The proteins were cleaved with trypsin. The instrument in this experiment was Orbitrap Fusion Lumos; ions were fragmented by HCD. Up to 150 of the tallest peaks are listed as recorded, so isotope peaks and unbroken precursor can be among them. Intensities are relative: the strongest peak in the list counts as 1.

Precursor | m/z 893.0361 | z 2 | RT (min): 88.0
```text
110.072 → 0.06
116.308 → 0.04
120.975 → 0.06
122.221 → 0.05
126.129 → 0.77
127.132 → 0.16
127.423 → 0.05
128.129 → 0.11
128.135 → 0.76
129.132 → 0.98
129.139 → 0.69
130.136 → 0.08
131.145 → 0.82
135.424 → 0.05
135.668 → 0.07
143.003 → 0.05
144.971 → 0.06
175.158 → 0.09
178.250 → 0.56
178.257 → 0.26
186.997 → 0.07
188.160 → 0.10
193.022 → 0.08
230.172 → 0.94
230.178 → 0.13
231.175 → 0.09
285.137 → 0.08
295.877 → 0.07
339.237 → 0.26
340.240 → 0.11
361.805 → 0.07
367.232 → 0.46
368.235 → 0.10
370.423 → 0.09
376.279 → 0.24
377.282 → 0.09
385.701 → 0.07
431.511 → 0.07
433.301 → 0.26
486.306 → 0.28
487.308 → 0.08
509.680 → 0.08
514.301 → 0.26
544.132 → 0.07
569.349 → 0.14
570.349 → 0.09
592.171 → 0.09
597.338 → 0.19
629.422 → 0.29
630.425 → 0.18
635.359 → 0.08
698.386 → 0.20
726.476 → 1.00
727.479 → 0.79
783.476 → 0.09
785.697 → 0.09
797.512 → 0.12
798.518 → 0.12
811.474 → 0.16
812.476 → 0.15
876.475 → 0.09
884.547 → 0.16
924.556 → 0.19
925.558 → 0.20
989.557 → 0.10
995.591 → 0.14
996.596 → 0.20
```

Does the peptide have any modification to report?
Yes, it has a TMT 6/10/11-plex tag on the N-terminus, oxidation on M3 and a TMT 6/10/11-plex tag on K12.

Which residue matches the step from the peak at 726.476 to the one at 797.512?
For a gap of 71.036, the match is alanine (A), with residue mass 71.037.

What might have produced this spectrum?
(+229.16)-HFM(+15.99)TLLAPPVGK(+229.16)
How sure: near certain, 99%

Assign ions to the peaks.
376.279 is y1; 433.301 is y2; 629.422 is y4; 726.476 is y5; 797.512 is y6; 367.232 is b1; 514.301 is b2; 597.338 is b3-CH4SO; 698.386 is b4-CH4SO; 811.474 is b5-CH4SO; 924.556 is b6-CH4SO; 995.591 is b7-CH4SO; 339.237 is a1; 486.306 is a2; 110.072 is immonium H; 230.172 is cleaved tag; 126.129 is reporter ion; 127.132 is reporter ion; 128.129 is reporter ion; 128.135 is reporter ion; 129.132 is reporter ion; 129.139 is reporter ion; 130.136 is reporter ion; 131.145 is reporter ion; 231.175 is cleaved tag M+1; 340.240 is a1 M+1; 368.235 is b1 M+1; 377.282 is y1 M+1; 487.308 is a2 M+1; 630.425 is y4 M+1; 727.479 is y5 M+1; 798.518 is y6 M+1; 812.476 is b5-CH4SO M+1; 925.558 is b6-CH4SO M+1